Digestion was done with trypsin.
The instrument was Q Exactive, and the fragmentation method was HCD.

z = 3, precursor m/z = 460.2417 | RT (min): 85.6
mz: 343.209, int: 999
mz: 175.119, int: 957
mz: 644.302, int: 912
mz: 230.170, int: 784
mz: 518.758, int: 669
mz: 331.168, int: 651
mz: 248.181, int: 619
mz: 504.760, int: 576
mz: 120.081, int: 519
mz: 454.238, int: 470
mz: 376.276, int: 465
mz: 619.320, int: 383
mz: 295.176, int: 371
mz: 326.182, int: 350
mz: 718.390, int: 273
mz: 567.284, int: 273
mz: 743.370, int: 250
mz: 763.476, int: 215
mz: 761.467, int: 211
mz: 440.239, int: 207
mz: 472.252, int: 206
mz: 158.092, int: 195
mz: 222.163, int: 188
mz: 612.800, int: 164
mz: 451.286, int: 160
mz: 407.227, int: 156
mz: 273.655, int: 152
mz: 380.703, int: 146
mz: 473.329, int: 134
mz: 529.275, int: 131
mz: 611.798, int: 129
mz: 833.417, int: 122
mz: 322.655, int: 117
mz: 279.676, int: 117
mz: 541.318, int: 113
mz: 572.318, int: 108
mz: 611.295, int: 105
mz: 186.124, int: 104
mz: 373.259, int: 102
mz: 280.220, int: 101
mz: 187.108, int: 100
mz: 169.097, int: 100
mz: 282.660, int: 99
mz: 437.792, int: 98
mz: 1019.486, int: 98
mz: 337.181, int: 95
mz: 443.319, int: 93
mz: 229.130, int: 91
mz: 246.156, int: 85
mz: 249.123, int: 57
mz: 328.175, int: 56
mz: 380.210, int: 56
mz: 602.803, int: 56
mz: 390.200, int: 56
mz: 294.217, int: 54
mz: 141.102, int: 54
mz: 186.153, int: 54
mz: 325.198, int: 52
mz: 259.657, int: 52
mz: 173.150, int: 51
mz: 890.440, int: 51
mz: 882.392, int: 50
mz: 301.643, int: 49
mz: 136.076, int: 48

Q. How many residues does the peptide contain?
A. Residue count: 9.

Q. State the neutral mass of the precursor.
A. 1377.703 Da, the result of (m/z minus 1.00728) times 3.

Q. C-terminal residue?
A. Arginine, i.e. R.

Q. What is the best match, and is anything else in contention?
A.
1) [+229.1629]-C[+57.0215]RDVFEPAR	99%

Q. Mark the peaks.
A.
- 120.081: Imm-F
- 141.102: int. PA-CO
- 158.092: y1-NH3
- 169.097: int. PA
- 175.119: y1
- 229.130: y2-NH3
- 230.170: tag ion
- 246.156: y2
- 273.655: b2 2+
- 322.655: b3-NH3 2+
- 325.198: y3-H2O
- 326.182: y3-NH3
- 331.168: b3 2+
- 343.209: y3
- 380.703: b4 2+
- 390.200: b1
- 454.238: b5 2+
- 472.252: y4
- 518.758: b6 2+
- 529.275: b2-NH3
- 567.284: b7 2+
- 602.803: b8 2+
- 619.320: y5
- 644.302: b3-NH3
- 718.390: y6
- 743.370: b4-NH3
- 833.417: y7
- 890.440: b5-NH3
- 1019.486: b6-NH3